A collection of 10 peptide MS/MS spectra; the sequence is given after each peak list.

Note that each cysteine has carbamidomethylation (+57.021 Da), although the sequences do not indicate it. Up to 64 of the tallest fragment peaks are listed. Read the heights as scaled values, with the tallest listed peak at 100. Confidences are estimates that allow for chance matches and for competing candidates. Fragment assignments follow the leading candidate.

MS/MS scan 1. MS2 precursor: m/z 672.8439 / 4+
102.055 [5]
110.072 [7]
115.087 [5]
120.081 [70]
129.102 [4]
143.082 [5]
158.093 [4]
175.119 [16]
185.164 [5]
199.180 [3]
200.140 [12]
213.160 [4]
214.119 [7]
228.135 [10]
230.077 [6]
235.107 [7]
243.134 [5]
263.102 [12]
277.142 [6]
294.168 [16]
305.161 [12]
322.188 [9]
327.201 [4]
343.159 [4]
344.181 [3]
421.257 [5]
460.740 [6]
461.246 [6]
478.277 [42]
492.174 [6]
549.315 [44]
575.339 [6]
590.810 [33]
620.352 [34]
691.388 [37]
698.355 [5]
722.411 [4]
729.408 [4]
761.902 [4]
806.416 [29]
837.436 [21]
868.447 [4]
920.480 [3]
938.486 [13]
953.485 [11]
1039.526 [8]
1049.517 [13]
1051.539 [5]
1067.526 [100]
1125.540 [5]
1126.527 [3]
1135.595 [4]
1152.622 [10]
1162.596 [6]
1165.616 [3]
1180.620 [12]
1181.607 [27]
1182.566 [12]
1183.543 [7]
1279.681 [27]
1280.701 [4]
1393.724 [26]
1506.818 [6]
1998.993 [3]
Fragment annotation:
b9+ 1067.53
imm. F 120.08
y5+ 549.32
y4+ 478.28
y7+ 691.39
y6+ 620.35
b10++ 590.81
y8+ 806.42
b11+ 1279.68
b12+ 1393.72
b7+ 837.44
y1+ 175.12
b2+ 294.17
b9-H2O+ 1049.52
b8+ 938.49
y12+ 1182.57
int FD 263.10
b10+ 1180.62
int NI-CO 200.14
y2-NH3+ 305.16
y9+ 953.49
a10+ 1152.62
int NI 228.14
y2+ 322.19
imm. H 110.07
int FD-CO 235.11
int VN 214.12
y4-NH3+ 461.25
b13+ 1506.82
b5+ 575.34
b2-NH3+ 277.14
b8-H2O++ 460.74
b10-H2O+ 1162.60
int GGD 230.08
int LV-CO 185.16
int AA 143.08
int AA-CO 115.09
imm. E 102.06
y3+ 421.26
int EL 243.13
y11+ 1125.54
int LVN 327.20
int LV 213.16
b6+ 722.41
int IGGD 343.16
y1-NH3+ 158.09
b16++ 868.45
b8-H2O+ 920.48
int TEL 344.18
Top candidate: HRPLAFDTELVNIGGDFDAAAGVFR
Confidence: 99%
Runners-up: none found
Precursor mass error: +0.3 ppm; Order not shown by the fragments: H1-R2, P3-A5, G15-D16

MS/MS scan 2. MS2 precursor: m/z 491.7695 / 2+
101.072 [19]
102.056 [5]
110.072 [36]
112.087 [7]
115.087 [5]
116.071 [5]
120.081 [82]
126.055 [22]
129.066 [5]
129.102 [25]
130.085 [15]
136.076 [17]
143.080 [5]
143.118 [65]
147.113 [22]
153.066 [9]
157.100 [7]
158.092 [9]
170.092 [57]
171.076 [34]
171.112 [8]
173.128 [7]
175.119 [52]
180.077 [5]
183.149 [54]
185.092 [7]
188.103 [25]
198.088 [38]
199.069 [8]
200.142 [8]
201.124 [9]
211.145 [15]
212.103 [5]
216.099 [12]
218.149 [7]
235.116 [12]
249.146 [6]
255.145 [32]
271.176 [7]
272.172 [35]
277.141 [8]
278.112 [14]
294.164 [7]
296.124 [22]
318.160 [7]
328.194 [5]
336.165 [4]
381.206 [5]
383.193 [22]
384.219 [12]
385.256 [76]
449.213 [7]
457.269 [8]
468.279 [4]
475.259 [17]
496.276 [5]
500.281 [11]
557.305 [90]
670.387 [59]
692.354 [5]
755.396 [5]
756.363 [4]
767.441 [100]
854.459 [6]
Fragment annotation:
y7+ 767.44
y5+ 557.31
y3+ 385.26
int LG-CO 143.12
y6+ 670.39
int PL-CO 183.15
y1+ 175.12
b2-H2O+ 198.09
y2+ 272.17
y2-NH3+ 255.15
a2+ 188.10
int PLGD 383.19
b3-NH3+ 296.12
a1+ 101.07
int PL 211.15
b2+ 216.10
y7++ 384.22
y4+ 500.28
y1-NH3+ 158.09
b2-NH3+ 199.07
int LG 171.11
imm. R-NH3 112.09
int SP 185.09
int PLGDI 496.28
Top candidate: QSPLGDIPR
Confidence: 99%
Runners-up: none found
Precursor mass error: +0.1 ppm; Order not shown by the fragments: Q1-S2

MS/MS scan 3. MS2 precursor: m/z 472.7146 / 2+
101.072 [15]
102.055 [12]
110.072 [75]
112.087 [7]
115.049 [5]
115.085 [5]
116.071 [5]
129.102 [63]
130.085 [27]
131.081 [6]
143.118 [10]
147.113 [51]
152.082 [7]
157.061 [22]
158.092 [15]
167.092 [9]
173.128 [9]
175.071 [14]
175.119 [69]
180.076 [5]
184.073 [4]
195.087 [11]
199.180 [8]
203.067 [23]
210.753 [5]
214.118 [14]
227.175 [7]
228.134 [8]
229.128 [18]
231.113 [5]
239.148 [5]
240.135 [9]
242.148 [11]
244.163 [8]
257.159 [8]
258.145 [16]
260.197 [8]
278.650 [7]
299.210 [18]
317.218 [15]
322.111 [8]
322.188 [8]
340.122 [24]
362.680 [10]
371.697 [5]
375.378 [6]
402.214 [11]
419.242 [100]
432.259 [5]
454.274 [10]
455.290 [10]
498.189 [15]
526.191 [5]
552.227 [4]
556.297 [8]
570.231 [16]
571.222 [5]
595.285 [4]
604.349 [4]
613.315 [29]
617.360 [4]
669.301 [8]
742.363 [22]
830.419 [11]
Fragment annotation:
y3+ 419.24
imm. H 110.07
y1+ 175.12
y5+ 613.32
b2+ 203.07
y6+ 742.36
y1-NH3+ 158.09
a2+ 175.07
imm. E 102.06
int GH 195.09
y3-NH3+ 402.21
y6-H2O++ 362.68
int GH-CO 167.09
y4+ 556.30
y2+ 322.19
imm. R-NH3 112.09
y4++ 278.65
b5+ 526.19
Top candidate: SDEGHPFR
Confidence: 99%
Runners-up: none found
Precursor mass error: -0.2 ppm; Order not shown by the fragments: S1-D2

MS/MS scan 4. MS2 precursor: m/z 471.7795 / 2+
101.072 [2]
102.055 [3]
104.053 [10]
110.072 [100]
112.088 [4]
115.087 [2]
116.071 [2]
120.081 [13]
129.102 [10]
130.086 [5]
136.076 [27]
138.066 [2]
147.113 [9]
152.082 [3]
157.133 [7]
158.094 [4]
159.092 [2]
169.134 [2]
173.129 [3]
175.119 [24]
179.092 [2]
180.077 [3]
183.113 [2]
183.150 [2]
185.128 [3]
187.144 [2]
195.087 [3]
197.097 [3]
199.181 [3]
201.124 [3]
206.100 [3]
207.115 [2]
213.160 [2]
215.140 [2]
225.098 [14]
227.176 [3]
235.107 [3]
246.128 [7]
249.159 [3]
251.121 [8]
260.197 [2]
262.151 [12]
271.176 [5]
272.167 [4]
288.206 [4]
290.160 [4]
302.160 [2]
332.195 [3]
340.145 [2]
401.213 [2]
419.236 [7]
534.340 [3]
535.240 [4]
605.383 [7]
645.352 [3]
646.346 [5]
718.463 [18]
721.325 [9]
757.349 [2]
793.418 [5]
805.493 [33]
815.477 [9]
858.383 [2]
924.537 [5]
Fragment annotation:
imm. H 110.07
y7+ 805.49
y1+ 175.12
y6+ 718.46
b2+ 225.10
imm. F 120.08
int LA-CO 157.13
y5+ 605.38
y2-NH3+ 271.18
y1-NH3+ 158.09
imm. R-NH3 112.09
y2+ 288.21
int SL-CO 173.13
int SL 201.12
y4+ 534.34
int LA 185.13
int LAF 332.20
int SL-H2O 183.11
int VI 213.16
Top candidate: HSLAFVIR
Confidence: 99%
Runners-up: none found
Precursor mass error: -0.3 ppm; Order not shown by the fragments: F5-V6

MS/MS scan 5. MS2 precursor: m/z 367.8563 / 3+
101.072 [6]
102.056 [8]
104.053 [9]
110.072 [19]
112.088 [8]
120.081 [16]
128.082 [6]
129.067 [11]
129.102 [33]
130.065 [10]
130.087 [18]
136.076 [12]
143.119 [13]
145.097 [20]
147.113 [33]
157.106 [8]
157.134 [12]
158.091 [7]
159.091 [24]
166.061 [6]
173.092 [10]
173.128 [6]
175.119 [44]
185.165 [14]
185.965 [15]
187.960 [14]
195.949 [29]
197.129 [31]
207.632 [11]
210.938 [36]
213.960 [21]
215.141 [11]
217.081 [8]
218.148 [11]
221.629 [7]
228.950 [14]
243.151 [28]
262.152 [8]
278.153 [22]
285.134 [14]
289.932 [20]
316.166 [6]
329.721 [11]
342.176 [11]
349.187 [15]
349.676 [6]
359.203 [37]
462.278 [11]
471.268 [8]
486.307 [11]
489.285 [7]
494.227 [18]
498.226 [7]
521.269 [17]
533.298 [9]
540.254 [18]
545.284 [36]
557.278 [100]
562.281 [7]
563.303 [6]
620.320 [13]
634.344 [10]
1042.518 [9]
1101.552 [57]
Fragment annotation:
b4+ 557.28
precursor+ 1101.55
y1+ 175.12
y3+ 359.20
y4+ 545.28
imm. W 159.09
b4-NH3+ 540.25
y3-NH3+ 342.18
imm. R-NH3 112.09
imm. E 102.06
y2+ 262.15
b2++ 157.11
y1-NH3+ 158.09
b3++ 221.63
Top candidate: RREDWPSR
Confidence: 99%
Runners-up: none found
Precursor mass error: -0.4 ppm; Order not shown by the fragments: none

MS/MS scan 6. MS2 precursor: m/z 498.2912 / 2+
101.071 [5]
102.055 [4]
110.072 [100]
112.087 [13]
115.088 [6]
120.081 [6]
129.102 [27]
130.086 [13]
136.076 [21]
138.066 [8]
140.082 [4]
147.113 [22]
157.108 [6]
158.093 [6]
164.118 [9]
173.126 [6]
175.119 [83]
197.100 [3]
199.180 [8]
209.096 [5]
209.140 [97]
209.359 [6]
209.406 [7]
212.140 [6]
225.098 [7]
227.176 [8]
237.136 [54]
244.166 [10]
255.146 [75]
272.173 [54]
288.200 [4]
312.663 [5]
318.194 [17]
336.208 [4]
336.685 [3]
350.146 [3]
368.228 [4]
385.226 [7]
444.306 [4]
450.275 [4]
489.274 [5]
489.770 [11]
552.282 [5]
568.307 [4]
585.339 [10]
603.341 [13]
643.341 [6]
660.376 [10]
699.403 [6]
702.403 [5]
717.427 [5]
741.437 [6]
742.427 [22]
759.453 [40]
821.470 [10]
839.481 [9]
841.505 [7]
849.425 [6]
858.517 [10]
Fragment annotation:
imm. H 110.07
a2+ 209.14
y1+ 175.12
b2+ 237.14
y6+ 759.45
y6-NH3+ 742.43
b3-H2O+ 318.19
imm. R-NH3 112.09
y7+ 858.52
b7+ 821.47
y5+ 660.38
y7-NH3+ 841.51
y6-H2O+ 741.44
y1-NH3+ 158.09
y1-H2O+ 157.11
b5+ 552.28
imm. E 102.06
b3+ 336.21
y3+ 444.31
Top candidate: HVVSEIRR
Confidence: 99%
Runners-up: none found
Precursor mass error: +0.6 ppm; Order not shown by the fragments: S4-E5, I6-R7

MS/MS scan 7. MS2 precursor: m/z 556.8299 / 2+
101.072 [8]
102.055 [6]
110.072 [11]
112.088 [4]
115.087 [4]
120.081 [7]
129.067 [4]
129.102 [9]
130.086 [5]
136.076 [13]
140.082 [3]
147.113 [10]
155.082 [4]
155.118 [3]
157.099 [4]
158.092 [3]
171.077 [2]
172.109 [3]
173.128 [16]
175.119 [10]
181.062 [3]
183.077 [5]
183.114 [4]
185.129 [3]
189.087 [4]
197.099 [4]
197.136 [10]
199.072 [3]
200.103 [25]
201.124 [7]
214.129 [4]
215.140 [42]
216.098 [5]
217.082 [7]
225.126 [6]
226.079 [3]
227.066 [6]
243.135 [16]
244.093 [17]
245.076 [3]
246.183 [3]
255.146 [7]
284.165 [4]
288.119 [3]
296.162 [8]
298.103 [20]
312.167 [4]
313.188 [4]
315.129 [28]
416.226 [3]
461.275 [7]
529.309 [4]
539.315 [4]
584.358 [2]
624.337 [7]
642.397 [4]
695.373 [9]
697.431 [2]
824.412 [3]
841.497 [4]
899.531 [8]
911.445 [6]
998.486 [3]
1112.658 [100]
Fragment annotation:
precursor+ 1112.66
y1+ 175.12
y9+ 899.53
y2-NH3+ 255.15
b9+ 841.50
y5+ 529.31
b6-NH3++ 284.17
y3-NH3+ 312.17
y6+ 642.40
imm. R-NH3 112.09
y6-NH3++ 313.19
b2+ 214.13
y4+ 416.23
y1-NH3+ 158.09
b7+ 697.43
b6+ 584.36
Top candidate: GRGTVLLSGPR
Confidence: 90%
Runners-up: none found
Precursor mass error: -0.8 ppm; Order not shown by the fragments: G1-R2, G3-V5, S8-G9

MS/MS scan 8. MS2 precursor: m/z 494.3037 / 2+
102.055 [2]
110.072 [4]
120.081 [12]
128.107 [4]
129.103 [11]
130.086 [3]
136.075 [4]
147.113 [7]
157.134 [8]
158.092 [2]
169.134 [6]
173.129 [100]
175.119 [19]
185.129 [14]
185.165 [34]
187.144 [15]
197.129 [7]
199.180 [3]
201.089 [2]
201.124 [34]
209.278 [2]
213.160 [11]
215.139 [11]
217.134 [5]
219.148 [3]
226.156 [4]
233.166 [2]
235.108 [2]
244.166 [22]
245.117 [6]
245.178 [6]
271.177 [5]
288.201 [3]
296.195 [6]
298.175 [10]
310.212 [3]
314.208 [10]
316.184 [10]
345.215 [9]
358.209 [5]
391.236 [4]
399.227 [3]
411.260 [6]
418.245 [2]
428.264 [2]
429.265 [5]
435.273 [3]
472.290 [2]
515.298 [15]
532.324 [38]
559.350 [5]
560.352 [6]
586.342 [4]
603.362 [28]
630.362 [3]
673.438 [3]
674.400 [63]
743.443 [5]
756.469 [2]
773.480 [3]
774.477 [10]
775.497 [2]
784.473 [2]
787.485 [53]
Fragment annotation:
a2+ 173.13
y6+ 674.40
y7+ 787.49
y4+ 532.32
b2+ 201.12
y5+ 603.36
y1+ 175.12
y4-NH3+ 515.30
int IA 185.13
imm. F 120.08
b3+ 314.21
int IA-CO 157.13
b3-H2O+ 296.20
y2-NH3+ 271.18
y3+ 435.27
y2+ 288.20
y1-NH3+ 158.09
y3-NH3+ 418.25
Top candidate: SIIAAPFLR
Confidence: 99%
Runners-up: none found
Precursor mass error: +1.6 ppm; Order not shown by the fragments: S1-I2

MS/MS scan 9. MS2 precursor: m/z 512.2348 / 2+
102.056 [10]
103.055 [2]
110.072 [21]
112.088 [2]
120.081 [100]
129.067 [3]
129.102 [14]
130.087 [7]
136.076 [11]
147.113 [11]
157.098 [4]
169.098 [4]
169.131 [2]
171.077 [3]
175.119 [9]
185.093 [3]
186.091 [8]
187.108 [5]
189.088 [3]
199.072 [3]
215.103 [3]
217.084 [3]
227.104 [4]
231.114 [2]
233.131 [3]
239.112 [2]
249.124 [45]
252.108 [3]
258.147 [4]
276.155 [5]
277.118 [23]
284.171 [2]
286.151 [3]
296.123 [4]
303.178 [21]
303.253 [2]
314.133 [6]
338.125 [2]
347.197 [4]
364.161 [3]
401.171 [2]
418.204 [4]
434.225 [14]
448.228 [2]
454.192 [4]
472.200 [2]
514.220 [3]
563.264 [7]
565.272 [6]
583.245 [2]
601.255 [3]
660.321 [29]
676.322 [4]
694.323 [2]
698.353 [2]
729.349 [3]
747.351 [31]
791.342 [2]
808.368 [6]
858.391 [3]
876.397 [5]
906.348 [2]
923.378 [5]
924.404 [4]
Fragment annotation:
imm. F 120.08
a2+ 249.12
y7+ 747.35
y6+ 660.32
b2+ 277.12
y4+ 434.23
y1-H2O+ 129.10
y1+ 147.11
imm. E 102.06
y1-NH3+ 130.09
y5+ 563.26
int ESP 314.13
y2+ 276.16
y8+ 876.40
int ESP-H2O 296.12
y2-H2O+ 258.15
int PE 227.10
int SP-CO 157.10
int ES 217.08
int SP 185.09
y8-H2O+ 858.39
int ES-H2O 199.07
y7-H2O+ 729.35
int ES-CO 189.09
Top candidate: FESPESAEK
Confidence: 99%
Runners-up: none found
Precursor mass error: -0.6 ppm; Order not shown by the fragments: S6-A7

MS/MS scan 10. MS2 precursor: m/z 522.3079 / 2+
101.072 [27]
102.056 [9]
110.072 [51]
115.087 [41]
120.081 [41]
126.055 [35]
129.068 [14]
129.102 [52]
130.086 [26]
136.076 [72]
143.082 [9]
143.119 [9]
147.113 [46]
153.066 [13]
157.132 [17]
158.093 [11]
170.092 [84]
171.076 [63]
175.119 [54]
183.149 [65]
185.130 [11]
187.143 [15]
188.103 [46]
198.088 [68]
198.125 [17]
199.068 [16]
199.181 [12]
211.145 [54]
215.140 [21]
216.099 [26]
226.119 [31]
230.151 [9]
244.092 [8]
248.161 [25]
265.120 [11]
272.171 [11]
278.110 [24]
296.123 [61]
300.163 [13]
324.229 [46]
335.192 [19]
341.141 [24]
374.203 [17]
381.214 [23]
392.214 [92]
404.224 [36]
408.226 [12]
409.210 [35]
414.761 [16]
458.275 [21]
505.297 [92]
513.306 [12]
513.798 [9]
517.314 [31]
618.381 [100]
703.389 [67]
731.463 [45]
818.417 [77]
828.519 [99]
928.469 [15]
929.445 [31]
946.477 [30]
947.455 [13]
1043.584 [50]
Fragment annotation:
y6+ 618.38
y8+ 828.52
y4+ 392.21
y5+ 505.30
b2-H2O+ 198.09
int PL-CO 183.15
b3-NH3+ 296.12
int PL 211.15
y1-H2O+ 129.10
y1+ 147.11
a2+ 188.10
int PLL 324.23
y7+ 731.46
b4-NH3+ 409.21
a1+ 101.07
b2+ 216.10
y1-NH3+ 130.09
y2+ 248.16
y9++ 458.28
y3+ 335.19
y4-H2O+ 374.20
b2-NH3+ 199.07
y8++ 414.76
b4-H2O+ 408.23
precursor-H2O++ 513.31
y2-H2O+ 230.15
precursor-NH3++ 513.80
Top candidate: QSPLLIGSTK
Confidence: 99%
Runners-up: none found
Precursor mass error: -1.0 ppm; Order not shown by the fragments: none

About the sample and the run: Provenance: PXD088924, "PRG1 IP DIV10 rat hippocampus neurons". The sample was taken from Rattus norvegicus. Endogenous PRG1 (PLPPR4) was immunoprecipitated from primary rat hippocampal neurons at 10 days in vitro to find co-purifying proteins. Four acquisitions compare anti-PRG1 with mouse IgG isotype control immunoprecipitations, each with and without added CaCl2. Digestion of the proteins employed trypsin. Acquisition instrument: Q Exactive HF-X. Fragment m/z values are singly charged equivalents where a charge could be assigned, and as recorded otherwise.